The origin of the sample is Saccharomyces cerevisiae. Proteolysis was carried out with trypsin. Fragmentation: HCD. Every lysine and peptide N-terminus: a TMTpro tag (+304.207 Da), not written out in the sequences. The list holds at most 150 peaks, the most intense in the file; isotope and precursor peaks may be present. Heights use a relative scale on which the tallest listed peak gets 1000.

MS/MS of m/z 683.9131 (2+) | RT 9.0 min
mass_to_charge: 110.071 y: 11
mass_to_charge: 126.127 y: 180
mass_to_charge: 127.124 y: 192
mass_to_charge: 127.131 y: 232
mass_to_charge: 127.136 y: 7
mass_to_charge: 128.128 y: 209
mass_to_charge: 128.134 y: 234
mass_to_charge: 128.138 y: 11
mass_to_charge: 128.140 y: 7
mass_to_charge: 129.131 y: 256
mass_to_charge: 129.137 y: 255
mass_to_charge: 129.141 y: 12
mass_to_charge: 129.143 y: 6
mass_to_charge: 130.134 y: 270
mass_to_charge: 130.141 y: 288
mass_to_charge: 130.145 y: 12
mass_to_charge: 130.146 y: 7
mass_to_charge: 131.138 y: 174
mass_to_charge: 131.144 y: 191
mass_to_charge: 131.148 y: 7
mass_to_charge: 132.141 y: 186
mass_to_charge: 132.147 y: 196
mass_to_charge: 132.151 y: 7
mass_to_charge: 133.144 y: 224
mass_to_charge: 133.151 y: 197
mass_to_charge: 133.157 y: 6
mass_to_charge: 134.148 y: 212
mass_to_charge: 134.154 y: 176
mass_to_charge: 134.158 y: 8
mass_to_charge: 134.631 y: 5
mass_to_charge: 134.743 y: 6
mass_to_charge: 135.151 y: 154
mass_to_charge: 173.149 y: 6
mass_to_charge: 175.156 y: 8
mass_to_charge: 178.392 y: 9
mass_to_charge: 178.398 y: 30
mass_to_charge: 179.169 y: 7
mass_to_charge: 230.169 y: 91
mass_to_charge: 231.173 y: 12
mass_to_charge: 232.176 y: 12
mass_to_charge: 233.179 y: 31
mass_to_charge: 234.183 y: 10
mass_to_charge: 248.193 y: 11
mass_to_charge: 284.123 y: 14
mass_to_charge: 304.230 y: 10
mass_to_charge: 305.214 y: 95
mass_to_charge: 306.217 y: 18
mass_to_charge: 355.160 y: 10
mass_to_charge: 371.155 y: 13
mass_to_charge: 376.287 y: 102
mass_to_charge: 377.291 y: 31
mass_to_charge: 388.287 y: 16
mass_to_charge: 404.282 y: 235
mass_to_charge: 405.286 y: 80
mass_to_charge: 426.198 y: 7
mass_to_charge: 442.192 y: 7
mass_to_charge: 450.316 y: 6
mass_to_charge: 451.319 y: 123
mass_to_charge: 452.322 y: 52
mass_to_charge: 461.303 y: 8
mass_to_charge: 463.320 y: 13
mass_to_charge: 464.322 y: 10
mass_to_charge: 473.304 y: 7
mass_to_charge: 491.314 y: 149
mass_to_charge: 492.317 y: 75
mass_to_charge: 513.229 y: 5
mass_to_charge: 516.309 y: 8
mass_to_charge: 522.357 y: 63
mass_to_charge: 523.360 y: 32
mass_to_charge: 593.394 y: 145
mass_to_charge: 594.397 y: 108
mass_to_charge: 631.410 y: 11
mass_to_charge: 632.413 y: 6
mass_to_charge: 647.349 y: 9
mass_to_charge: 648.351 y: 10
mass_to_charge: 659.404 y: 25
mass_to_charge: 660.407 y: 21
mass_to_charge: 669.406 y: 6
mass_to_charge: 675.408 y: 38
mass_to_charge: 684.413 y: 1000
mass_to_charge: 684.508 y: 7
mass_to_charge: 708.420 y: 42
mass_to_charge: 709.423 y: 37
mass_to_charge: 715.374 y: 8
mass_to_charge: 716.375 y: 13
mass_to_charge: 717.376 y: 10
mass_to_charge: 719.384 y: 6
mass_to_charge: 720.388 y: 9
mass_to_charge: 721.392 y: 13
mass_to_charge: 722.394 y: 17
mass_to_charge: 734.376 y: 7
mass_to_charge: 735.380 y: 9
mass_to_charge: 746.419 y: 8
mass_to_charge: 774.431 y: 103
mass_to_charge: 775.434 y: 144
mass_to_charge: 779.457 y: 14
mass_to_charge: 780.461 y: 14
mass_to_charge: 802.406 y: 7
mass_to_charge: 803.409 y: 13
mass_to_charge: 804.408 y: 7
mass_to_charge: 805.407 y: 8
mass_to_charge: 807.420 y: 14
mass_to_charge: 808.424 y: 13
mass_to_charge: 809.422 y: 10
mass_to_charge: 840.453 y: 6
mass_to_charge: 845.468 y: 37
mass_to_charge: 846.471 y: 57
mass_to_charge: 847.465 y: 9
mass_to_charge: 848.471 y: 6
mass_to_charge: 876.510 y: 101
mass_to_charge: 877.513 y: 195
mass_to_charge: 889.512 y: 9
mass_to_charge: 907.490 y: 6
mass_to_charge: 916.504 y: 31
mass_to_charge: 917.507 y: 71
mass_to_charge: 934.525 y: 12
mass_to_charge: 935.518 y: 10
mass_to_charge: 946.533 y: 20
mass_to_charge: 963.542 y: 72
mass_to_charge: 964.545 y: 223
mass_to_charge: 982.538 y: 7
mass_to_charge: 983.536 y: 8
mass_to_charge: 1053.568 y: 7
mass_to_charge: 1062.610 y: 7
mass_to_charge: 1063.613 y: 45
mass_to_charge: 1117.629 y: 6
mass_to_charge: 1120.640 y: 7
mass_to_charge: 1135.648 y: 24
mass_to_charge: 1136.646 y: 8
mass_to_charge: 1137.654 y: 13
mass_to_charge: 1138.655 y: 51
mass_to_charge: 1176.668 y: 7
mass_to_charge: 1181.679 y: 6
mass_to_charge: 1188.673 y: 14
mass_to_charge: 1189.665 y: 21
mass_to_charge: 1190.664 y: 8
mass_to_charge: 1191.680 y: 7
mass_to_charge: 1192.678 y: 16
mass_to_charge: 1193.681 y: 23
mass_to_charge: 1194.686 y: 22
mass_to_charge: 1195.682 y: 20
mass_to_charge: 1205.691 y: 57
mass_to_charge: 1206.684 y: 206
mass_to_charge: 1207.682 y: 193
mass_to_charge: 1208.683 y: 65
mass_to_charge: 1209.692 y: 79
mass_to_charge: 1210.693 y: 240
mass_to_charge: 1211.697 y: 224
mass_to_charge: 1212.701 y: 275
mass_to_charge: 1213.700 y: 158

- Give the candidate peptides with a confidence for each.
  VSPADAAK [0.99]

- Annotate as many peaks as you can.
  - reporter ion, 130.141
- reporter ion, 130.134
- reporter ion, 129.131
- reporter ion, 129.137
- b1, 404.282
- reporter ion, 128.134
- reporter ion, 127.131
- reporter ion, 133.144
- reporter ion, 134.148
- reporter ion, 128.128
- reporter ion, 133.151
- reporter ion, 132.147
- reporter ion, 127.124
- reporter ion, 131.144
- reporter ion, 132.141
- reporter ion, 126.127
- reporter ion, 134.154
- reporter ion, 131.138
- reporter ion, 135.151
- b2, 491.314
- y3, 593.394
- y1, 451.319
- y3 iso1, 594.397
- b5, 774.431
- a1, 376.287
- y6, 876.510
- cleaved tag, 305.214
- b1 iso1, 405.286
- b2 iso1, 492.317
- y7, 963.542
- y2, 522.357
- y1 iso1, 452.322
- y4, 708.420
- y4 iso1, 709.423
- b6, 845.468
- y2 iso1, 523.360
- b7, 916.504
- a1 iso1, 377.291
- b4, 659.404
- b4 iso1, 660.407
- cleaved tag iso1, 306.217
- internal PAD, 284.123
- y5 iso1, 780.461
- y5, 779.457
- internal SPAD, 371.155
- a2, 463.320
- reporter ion, 130.145
- reporter ion, 129.141
- a4, 631.410
- reporter ion, 128.138
- internal PADA, 355.160
- reporter ion, 134.158
- reporter ion, 132.151
- b2-H2O, 473.304
- reporter ion, 130.146
- reporter ion, 127.136
- reporter ion, 128.140
- reporter ion, 131.148
- internal PADAA, 426.198
- a4 iso1, 632.413
- reporter ion, 129.143
- reporter ion, 133.157

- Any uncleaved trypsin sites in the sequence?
  None.